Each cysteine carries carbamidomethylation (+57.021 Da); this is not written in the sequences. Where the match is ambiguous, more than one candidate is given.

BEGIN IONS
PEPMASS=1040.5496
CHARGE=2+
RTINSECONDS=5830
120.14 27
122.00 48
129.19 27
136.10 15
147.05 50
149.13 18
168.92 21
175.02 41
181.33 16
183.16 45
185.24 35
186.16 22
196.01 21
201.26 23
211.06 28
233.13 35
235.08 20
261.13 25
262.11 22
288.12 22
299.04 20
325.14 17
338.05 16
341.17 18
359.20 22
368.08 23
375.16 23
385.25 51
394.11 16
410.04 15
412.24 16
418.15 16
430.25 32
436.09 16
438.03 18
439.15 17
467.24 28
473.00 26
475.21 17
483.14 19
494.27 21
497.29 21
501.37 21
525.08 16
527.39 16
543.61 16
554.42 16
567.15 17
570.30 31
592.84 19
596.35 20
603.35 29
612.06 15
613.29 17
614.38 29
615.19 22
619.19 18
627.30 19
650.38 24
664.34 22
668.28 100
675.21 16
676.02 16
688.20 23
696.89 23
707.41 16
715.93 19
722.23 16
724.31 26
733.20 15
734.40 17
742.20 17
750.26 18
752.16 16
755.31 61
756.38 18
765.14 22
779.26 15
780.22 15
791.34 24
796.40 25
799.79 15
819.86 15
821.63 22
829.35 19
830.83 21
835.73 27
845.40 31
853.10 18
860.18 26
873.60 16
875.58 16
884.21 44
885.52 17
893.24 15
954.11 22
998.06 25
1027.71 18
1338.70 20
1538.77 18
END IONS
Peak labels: y1 at 175.02, y2 at 288.12, y6 at 668.28, y7 at 755.31, y8 at 884.21, y12 at 1338.70, b2 at 185.24, b7 at 614.38, y4-NH3 at 467.24, y6-H2O at 650.38, b7-H2O at 596.35, b8-H2O at 724.31, y3 or b4 at 385.25, y7 13C at 756.38
Putative peptide: ALLSSAAQPEDLESPSVPLR
Reliability: 99%
Molecular formula: C90H150N24O32; Precursor error: -0.1 ppm; Explained intensity: 22%; Backbone bonds with an ion: 8 of 19; From protein: Spatacsin (Spg11, Q3UHA3); Taxon: Mus musculus; Order not fixed by the main ion series: A1-L2, L3-A7, P9-L12, P15-P18

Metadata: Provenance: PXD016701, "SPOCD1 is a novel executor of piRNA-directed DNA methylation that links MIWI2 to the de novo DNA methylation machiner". Sample origin: Mus musculus. Experimental condition: material: foetal testis; time: embryonic day 16.5; genotype: wild type; treatment: benzonase; extract: anti-HA immunoprecipitation. Proteins were proteolysed with trypsin. Instrument: Orbitrap Fusion Lumos (fragmentation by HCD). Fragment m/z values are accurate only to about 0.5.